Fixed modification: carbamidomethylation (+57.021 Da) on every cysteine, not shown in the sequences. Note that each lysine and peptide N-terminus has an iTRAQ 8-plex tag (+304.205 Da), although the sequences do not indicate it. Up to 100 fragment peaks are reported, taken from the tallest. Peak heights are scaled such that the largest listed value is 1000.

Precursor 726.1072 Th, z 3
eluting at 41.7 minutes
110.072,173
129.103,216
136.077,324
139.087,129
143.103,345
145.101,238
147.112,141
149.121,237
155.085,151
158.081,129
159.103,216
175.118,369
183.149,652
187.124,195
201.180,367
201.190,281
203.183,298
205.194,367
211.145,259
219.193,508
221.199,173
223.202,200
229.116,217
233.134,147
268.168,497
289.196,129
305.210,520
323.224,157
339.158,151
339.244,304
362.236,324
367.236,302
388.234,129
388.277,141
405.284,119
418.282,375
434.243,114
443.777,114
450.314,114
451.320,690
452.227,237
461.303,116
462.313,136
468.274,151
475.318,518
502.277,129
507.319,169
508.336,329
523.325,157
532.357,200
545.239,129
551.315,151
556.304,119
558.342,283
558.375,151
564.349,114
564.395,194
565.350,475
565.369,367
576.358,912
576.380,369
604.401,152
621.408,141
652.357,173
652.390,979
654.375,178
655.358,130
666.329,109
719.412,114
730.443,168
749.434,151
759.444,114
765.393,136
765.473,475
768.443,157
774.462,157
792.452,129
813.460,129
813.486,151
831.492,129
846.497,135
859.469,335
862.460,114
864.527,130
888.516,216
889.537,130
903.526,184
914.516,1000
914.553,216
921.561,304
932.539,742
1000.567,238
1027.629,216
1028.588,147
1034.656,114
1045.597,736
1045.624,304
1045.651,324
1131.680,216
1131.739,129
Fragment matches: 451.320: y1 | 508.336: y2 | 565.369: y3 | 652.390: y4 | 765.473: y5 | 921.561: y7 | 1034.656: y8 | 362.236: b1 | 475.318: b2 | 576.358: b3 | 774.462: b5 | 831.492: b6 | 932.539: b7 | 1045.624: b8 | 813.486: b6-H2O | 914.516: b7-H2O | 1027.629: b8-H2O | 268.168: internal PLG | 367.236: internal PLGV
Rank 1: GLTPTGTLPLGVLSGGK
P(correct): 99%
Modifications: only the fixed ones; Chemical formula: C84[13C]14H170N24[15N]2O28; Theoretical neutral mass: 2175.3088 Da; Cleavages seen: 14 of 16; Source protein: Serine/threonine-protein phosphatase (PPP3CC, A0ABI8A3Y8); Organism: Felis catus; Observed mass: 2175.300 Da; Order taken from the database: P4-T5, G11-V12

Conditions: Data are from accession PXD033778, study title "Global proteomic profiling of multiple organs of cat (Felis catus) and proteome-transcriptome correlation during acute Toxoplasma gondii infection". The biological source of the sample is Felis catus. Sample details: time: 7 days post-infection. Digestion of the proteins employed trypsin. The peptides were measured on TripleTOF 5600.